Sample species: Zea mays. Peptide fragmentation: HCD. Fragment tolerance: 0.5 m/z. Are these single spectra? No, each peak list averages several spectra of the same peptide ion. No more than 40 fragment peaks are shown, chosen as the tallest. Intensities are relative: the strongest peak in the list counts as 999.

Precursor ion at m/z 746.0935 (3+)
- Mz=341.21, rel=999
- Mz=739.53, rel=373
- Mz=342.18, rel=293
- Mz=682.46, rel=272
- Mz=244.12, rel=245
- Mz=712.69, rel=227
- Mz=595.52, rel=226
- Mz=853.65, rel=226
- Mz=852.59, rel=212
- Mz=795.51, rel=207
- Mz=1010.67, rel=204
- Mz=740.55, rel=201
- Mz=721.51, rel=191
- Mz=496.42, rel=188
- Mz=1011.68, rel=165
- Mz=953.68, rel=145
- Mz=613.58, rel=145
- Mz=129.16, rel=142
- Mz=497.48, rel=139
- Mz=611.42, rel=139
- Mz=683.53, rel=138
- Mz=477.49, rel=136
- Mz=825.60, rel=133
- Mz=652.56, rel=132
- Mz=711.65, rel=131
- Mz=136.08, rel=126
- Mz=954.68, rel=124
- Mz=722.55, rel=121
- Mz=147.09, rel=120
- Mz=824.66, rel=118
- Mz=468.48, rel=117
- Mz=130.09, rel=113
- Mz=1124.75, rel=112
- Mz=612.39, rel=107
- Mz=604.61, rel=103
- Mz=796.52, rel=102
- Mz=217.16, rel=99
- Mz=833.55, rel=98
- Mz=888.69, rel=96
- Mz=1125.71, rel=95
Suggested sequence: RLIIVGSITGNTN(deam)TLAGNVPPK
Estimated probability: 50%
Other candidates: RLIIVGSITGNTNTLAGN(deam)VPPK (prob. 35%); RLIIVGSITGN(deam)TNTLAGNVPPK (prob. 15%)
Assigned peaks, assuming the first:
a1 or y1-H2O 129.16
y1 147.09
y2 244.12
y3 341.21
b9 2+ 477.49
b4 496.42
b5 595.52
b12-H2O 2+ 604.61
y6 611.42
b12 2+ 613.58
b6 652.56
y7 682.46
y7 13C 683.53
b14-H2O 2+ 712.69
b14 2+ or b7-H2O 721.51
b7 739.53
b7 13C 740.55
y8 795.51
y8 13C 796.52
a8 824.66
b8 852.59
b9 953.68
b10 1010.67
b11 1124.75
b11 13C 1125.71